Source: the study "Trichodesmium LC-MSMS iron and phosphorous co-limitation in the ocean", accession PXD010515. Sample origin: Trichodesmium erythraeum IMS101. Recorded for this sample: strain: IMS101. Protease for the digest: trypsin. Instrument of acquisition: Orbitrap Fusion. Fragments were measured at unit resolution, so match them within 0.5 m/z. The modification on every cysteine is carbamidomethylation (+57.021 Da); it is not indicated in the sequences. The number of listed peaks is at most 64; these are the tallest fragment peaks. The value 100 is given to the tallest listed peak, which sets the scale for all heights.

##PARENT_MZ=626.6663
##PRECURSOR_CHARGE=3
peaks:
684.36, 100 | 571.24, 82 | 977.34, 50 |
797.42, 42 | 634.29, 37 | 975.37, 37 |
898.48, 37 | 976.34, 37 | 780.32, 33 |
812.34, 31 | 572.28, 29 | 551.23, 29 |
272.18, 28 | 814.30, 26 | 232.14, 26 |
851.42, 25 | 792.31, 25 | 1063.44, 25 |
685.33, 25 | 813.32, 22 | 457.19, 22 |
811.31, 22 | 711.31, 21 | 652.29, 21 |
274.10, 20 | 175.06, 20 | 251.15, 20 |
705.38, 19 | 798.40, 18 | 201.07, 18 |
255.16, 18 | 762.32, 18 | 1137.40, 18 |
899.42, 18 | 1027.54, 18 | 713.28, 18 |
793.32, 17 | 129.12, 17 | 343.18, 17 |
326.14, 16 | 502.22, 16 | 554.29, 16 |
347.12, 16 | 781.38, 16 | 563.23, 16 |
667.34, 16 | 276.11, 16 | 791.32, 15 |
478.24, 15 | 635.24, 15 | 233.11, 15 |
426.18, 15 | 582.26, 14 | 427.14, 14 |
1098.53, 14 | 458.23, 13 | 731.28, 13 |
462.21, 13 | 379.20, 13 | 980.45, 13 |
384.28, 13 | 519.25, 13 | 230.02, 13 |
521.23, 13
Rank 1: LHQTATQAETLINNAPR 99%
Bond coverage: 14 of 16; Source protein: Type III restriction enzyme, res subunit (Tery_2422, Q112D5); Position in protein: 15-31; Species: Trichodesmium erythraeum; Observed mass: 1876.977 Da; Stretches of unproven order: L1-H2, T4-A5
What each peak is: 175.06 y1; 251.15 b2; 272.18 y2; 276.11 b5 2+; 326.14 y3-NH3; 343.18 y3; 379.20 b3; 426.18 b8 2+; 457.19 y4; 462.21 b4-H2O; 551.23 b5; 571.24 y5; 572.28 y5 isotope; 634.29 b6-H2O; 652.29 b6; 667.34 y6-NH3; 684.36 y6; 685.33 y6 isotope; 711.31 b13 2+; 762.32 b7-H2O; 780.32 b7; 781.38 b7 isotope; 797.42 y7; 798.40 y7 isotope; 814.30 y15 2+; 851.42 b8; 898.48 y8; 899.42 y8 isotope; 980.45 b9; 1027.54 y9; 1063.44 b10-H2O; 1098.53 y10